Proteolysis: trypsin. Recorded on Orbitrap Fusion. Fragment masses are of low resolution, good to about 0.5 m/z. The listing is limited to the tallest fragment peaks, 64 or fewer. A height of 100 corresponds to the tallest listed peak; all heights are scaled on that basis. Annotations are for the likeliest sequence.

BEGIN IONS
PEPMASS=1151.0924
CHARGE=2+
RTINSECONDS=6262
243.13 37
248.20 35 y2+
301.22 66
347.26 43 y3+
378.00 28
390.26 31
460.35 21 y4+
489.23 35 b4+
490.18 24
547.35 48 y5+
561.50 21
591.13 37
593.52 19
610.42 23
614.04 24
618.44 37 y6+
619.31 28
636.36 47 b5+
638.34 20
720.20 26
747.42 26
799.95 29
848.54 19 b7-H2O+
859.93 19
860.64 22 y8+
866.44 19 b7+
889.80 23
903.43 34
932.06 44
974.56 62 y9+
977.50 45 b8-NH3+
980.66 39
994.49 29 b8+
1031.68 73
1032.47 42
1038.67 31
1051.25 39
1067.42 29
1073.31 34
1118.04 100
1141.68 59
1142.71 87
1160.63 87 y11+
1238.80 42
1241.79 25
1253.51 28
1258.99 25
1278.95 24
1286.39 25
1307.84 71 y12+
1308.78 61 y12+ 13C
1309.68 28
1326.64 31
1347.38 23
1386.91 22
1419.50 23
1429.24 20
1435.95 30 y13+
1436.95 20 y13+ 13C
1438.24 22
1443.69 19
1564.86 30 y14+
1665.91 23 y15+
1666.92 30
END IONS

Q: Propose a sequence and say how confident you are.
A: VFNQFTEQFSVNELASLVTK
Match probability: 0.99

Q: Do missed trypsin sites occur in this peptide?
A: Zero.

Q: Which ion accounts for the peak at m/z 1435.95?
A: m/z 1435.95 = y13+; the last 13 residues (QFSVNELASLVTK), charge 1+.

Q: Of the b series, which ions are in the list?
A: b4, b5, b7 and b8.